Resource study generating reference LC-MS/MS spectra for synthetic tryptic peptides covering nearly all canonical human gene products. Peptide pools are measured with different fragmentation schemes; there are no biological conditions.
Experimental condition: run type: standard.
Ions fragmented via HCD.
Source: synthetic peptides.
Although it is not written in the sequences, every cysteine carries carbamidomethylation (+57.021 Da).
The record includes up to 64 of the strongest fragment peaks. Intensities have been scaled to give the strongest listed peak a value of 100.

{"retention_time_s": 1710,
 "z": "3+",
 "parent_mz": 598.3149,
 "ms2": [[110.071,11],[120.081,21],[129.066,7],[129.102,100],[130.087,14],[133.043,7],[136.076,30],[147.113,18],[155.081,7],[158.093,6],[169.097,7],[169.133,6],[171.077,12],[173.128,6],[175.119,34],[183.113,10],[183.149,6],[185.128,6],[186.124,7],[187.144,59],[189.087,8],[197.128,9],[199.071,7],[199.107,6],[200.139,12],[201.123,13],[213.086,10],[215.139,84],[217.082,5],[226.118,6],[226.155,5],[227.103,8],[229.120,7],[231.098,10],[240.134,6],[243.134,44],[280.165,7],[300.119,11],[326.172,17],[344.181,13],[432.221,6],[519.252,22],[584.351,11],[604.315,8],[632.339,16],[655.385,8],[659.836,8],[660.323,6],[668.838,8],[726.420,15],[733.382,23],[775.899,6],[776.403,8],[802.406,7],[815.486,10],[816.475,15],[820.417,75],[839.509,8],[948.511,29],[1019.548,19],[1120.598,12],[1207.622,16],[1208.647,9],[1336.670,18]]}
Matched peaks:
- y1+, 175.12
- y3+, 432.22
- y4+, 519.25
- y5+, 632.34
- y6+, 733.38
- y7+, 820.42
- y8+, 948.51
- y9+, 1019.55
- y10+, 1120.60
- y11+, 1207.62
- y11++, 604.32
- y12+, 1336.67
- y12++, 668.84
- y14++, 775.90
- b2+, 243.13
- b3+, 344.18
- y1-NH3+, 158.09
- y7-H2O+, 802.41
- y12-H2O++, 659.84
- y12-NH3++, 660.32
- b3-H2O+, 326.17
- a2+, 215.14
- int ST-H2O, 171.08
- int IS-CO, 173.13
- int IS-H2O, 183.11
- int ST, 189.09
- int ES-H2O, 199.07
- int AK, 200.14
- int IS, 201.12
- int ET-H2O, 213.09
- int ES, 217.08
- int ET, 231.10
- y14++ 13C, 776.40
Candidate: IETIESTAKSTISQER - 0.99
Modified residues: none | Molecular formula: C74H129N21O30 | Intensity explained: 56% | Bond coverage: 13 of 15 | Residues whose order the peaks leave open: I1-E2, Q14-E15